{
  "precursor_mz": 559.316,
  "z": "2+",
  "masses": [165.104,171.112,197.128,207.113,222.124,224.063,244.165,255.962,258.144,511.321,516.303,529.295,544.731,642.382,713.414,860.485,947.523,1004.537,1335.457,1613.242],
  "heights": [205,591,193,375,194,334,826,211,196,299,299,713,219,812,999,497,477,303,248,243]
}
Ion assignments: 244.165 (y2), 529.295 (y5), 642.382 (y6), 713.414 (y7), 860.485 (y8), 947.523 (y9), 1004.537 (y10), 171.112 (b2), 258.144 (b3)
Best candidate: LGSFALN[Deamidated]GLPK
Conf.: 95%
Modified residues: deamidation on N7
Molecular formula: C52H84N12O15
Theoretical neutral mass: 1116.6179 Da
Intensity explained: 66%
Observed mass: 1116.617 Da
Residues whose order the peaks leave open: N7-L9, P10-K11

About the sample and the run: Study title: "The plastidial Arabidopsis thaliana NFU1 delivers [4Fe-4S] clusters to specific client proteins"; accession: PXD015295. Origin (species): Arabidopsis thaliana. The study examines which chloroplast iron-sulfur proteins receive [4Fe-4S] clusters from the Arabidopsis transfer protein NFU1. Sample conditions: material: seedlings; time: 14 days; extract: anti-GFP co-immunoprecipitate. Digestion of the proteins employed trypsin. The measurements were made on Q Exactive. The peak lists were processed by MaxQuant, which moves fragments of known charge to their 1+ m/z.